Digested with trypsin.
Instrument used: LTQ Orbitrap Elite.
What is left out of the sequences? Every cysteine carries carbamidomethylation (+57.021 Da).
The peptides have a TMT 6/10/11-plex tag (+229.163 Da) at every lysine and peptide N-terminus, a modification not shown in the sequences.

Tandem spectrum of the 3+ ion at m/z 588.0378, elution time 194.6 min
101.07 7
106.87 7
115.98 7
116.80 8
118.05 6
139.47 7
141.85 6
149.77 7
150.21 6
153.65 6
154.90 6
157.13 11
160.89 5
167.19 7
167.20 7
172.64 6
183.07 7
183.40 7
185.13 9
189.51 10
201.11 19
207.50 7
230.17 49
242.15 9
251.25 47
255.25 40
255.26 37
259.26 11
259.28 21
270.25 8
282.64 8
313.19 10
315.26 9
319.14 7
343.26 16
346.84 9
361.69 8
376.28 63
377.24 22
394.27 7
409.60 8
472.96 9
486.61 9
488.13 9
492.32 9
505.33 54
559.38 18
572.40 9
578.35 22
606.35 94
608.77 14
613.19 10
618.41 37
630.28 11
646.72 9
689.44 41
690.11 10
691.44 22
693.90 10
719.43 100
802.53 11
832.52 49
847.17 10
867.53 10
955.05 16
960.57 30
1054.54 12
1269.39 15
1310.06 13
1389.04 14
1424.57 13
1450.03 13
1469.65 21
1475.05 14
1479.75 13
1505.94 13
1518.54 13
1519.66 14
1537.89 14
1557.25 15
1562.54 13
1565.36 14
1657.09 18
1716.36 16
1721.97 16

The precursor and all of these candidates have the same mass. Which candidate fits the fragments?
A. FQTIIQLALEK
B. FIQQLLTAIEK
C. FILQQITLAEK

A
A count of matched b and y ions gives 10 for A, 5 for B and 4 for C.

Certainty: confident
Assignments: 101.07 -> imm Q, 230.17 -> tag ion, 313.19 -> int QLA, 376.28 -> y1, 377.24 -> b1, 505.33 -> y2, 578.35 -> a3, 606.35 -> b3, 618.41 -> y3, 689.44 -> y4, 691.44 -> a4, 719.43 -> b4, 802.53 -> y5, 832.52 -> b5, 960.57 -> b6